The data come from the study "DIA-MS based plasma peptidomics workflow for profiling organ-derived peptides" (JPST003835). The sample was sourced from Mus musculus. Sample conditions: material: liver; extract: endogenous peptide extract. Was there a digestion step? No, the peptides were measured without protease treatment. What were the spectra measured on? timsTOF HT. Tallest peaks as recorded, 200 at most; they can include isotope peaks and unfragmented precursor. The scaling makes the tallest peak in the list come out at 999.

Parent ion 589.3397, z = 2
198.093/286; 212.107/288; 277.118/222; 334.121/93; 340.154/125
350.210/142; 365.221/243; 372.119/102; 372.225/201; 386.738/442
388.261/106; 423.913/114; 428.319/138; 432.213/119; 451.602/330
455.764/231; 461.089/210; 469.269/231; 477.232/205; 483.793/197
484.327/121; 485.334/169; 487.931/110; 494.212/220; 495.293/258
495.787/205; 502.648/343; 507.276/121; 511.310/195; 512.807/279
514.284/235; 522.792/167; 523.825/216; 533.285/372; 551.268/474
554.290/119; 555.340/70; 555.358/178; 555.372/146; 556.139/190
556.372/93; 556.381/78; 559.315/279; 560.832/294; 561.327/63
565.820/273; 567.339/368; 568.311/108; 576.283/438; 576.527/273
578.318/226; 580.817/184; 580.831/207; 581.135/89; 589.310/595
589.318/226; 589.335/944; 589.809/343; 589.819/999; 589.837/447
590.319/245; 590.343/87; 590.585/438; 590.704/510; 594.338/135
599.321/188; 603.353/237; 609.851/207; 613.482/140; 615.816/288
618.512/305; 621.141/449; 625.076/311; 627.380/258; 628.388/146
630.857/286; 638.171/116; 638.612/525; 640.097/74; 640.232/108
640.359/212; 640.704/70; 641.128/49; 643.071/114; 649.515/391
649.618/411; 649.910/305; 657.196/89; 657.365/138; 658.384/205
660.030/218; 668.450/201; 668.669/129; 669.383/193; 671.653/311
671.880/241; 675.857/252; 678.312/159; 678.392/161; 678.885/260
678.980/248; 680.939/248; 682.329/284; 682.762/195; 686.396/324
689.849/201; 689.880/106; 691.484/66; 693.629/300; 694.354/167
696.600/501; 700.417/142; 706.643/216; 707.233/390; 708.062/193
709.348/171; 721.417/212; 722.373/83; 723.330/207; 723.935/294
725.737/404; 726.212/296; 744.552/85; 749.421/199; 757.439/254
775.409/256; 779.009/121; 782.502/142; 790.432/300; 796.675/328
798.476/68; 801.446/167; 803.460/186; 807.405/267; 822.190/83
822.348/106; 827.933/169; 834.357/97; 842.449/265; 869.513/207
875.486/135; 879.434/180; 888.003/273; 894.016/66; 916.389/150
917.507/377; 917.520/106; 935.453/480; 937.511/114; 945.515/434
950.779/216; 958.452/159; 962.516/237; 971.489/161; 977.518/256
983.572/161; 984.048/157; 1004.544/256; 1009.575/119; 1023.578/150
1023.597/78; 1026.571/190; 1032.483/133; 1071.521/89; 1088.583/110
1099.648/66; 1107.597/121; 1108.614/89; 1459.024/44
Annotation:
mz,ion
484.327,y4
555.358,y5 +A
668.450,y6 +L
782.502,y7 +N
869.513,y8 +S
483.793,y9++ +P
1023.597,y10 +G
560.832,y11++ +P
212.107,b3 +GPG
694.354,b8
580.831,precursor-NH3++
Best candidate: GPGPSNLAPRVL
Posterior probability: 90%
Modifications: none
Calculated monoisotopic mass: 1176.6615 Da
Error: +2.8 ppm
Observed mass: 1176.665 Da